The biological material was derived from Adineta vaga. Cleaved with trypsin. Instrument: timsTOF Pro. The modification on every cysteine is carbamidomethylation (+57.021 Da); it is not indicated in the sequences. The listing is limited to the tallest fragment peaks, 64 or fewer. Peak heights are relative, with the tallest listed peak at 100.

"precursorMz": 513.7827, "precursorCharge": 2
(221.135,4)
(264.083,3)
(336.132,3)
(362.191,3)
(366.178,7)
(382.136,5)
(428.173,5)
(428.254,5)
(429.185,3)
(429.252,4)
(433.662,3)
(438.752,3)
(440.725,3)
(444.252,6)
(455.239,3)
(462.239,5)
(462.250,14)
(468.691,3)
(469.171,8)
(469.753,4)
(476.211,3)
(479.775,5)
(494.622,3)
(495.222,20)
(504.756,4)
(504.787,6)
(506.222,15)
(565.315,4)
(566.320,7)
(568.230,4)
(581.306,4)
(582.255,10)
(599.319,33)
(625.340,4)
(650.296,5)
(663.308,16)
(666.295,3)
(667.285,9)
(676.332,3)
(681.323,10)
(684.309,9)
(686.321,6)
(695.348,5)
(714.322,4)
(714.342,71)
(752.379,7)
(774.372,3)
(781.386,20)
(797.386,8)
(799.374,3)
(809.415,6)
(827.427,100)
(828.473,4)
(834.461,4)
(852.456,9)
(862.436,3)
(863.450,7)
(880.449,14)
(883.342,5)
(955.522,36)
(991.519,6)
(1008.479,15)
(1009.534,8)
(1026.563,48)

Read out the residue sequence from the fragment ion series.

Since the precursor at m/z 513.7827 has charge 2+, its neutral mass is 1025.551 Da.

With water plus a proton (19.018) as the starting point, the y ladder from the C-terminus reads:
y 462.250: +443.232 = an unassigned stretch
y 599.319: +137.069 = H
y 714.342: +115.023 = D
y 827.427: +113.085 = L/I
y 955.522: +128.095 = K
MH+ minus the last y ion: 71.04 = A

b ladder from the N-terminus, baseline proton = 1.007:
b 428.254: +427.247 = an unassigned stretch
b 565.315: +137.061 = H
b 781.386: +216.071 = tentatively D + T, or E + S, order unknown
b 880.449: +99.063 = V
The whole peptide (MH+ - H2O) lies 128.10 above the last b ion, matching K

These steps get as far as AKLDH[gap 216.071]VK, leaving the gaps open. I and L are not distinguished.

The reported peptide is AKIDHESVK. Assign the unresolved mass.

The gap of 216.071 is ES, calculated 216.075.
Whole peptide: calculated 1025.551 Da, measured 1025.551.

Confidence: very strong, 99%
Peak labels: 827.43 = y_7, 714.34 = y_6, 1026.56 = precursor, 955.52 = y_8, 599.32 = y_5, 781.39 = b_7, 495.22 = int. IDHE, 880.45 = b_8, 462.25 = y_4, 852.46 = a_8, 469.17 = int. DHES, 366.18 = int. IDH, 809.42 = y_7-H2O, 444.25 = y_4-H2O, 504.79 = precursor-H2O++, 382.14 = int. DHE, 428.25 = b_4, 565.32 = b_5, 581.31 = y_5-H2O, 469.75 = y_8-NH3++, 862.44 = b_8-H2O, 440.73 = b_8++, 676.33 = b_6-H2O